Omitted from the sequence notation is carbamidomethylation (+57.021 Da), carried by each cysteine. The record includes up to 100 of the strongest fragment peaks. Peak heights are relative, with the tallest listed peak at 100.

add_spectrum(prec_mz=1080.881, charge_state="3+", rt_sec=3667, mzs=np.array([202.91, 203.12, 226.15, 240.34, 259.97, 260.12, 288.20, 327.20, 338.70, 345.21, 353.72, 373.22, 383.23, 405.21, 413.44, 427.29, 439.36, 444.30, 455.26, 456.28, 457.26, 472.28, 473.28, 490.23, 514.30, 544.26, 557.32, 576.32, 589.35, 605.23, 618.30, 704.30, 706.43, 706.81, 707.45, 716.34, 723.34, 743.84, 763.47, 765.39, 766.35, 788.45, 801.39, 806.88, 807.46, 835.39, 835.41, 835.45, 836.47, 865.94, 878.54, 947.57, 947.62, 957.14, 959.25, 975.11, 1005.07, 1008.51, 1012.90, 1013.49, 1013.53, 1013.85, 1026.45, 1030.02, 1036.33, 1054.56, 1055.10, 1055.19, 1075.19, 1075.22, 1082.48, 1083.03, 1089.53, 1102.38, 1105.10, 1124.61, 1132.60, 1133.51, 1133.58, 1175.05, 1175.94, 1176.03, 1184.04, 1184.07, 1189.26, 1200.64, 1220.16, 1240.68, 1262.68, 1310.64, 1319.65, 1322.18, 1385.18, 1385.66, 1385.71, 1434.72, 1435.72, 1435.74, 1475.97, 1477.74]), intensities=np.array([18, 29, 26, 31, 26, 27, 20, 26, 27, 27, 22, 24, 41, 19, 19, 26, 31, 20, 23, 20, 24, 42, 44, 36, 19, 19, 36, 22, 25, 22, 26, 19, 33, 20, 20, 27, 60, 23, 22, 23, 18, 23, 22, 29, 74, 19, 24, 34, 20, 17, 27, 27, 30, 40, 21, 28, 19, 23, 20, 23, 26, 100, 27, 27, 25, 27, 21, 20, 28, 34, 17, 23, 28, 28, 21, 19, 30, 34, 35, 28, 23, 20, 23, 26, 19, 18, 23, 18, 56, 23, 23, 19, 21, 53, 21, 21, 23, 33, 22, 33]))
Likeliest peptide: not identified

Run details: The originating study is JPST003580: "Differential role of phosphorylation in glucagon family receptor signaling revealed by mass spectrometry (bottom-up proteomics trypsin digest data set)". Derived from Homo sapiens. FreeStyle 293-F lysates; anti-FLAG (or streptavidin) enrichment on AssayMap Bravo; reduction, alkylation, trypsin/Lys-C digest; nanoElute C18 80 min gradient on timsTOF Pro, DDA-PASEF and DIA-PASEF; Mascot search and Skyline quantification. The peptides result from digestion with trypsin.